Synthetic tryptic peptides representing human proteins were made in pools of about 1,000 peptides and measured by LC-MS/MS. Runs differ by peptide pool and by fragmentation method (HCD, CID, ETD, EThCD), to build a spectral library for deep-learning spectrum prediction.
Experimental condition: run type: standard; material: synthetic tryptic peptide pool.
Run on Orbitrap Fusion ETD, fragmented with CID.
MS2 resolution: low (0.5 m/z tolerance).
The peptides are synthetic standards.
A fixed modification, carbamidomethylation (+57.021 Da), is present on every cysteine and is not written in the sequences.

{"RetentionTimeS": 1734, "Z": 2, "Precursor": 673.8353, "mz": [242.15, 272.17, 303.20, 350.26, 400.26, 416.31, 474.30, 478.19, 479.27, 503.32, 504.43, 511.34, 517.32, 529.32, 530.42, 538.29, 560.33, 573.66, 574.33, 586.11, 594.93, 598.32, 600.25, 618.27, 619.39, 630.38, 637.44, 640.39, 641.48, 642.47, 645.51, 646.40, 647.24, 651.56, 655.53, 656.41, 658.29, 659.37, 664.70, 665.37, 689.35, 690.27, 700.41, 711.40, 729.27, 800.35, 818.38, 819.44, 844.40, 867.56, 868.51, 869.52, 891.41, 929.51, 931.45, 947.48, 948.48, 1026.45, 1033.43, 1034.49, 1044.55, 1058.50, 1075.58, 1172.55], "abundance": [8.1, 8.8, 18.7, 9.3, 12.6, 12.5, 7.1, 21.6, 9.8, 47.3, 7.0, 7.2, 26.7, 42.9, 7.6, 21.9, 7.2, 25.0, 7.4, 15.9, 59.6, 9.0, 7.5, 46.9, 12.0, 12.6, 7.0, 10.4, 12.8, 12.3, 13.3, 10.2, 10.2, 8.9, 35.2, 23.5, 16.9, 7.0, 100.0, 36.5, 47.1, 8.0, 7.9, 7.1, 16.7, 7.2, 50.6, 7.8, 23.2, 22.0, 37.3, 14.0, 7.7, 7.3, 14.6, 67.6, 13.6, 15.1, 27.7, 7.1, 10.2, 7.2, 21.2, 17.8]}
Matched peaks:
m/z 272.17: b3
m/z 303.20: y2
m/z 400.26: b4
m/z 416.31: y3
m/z 474.30: y8^2+
m/z 503.32: y4
m/z 504.43: y4 13C
m/z 511.34: b5-18
m/z 529.32: b5
m/z 530.42: b5 13C
m/z 538.29: y9^2+
m/z 594.93: y10^2+
m/z 600.25: y5-18
m/z 618.27: y5
m/z 619.39: y5 13C
m/z 630.38: y11^2+ or a6
m/z 640.39: b6-18
m/z 658.29: b6
m/z 659.37: b6 13C
m/z 664.70: precursor-18^2+
m/z 689.35: y6
m/z 690.27: y6 13C
m/z 711.40: b7-18
m/z 729.27: b7
m/z 800.35: y7-18
m/z 818.38: y7
m/z 819.44: y7 13C
m/z 844.40: b8
m/z 929.51: y8-18
m/z 931.45: b9
m/z 947.48: y8
m/z 948.48: y8 13C
m/z 1026.45: b10-18
m/z 1044.55: b10
m/z 1058.50: y9-17
m/z 1075.58: y9
m/z 1172.55: b11
Possible peptides:
* SALQEEADSIQR [near certain, 99%]
Modified residues: none | Molecular formula: C54H91N17O23 | Calculated mass: 1345.6474 Da | Share of listed intensity explained: 65% | Precursor neutral mass: 1345.656 Da | Termini: one end was not made by the enzyme | Order not shown by the fragments: S1-A2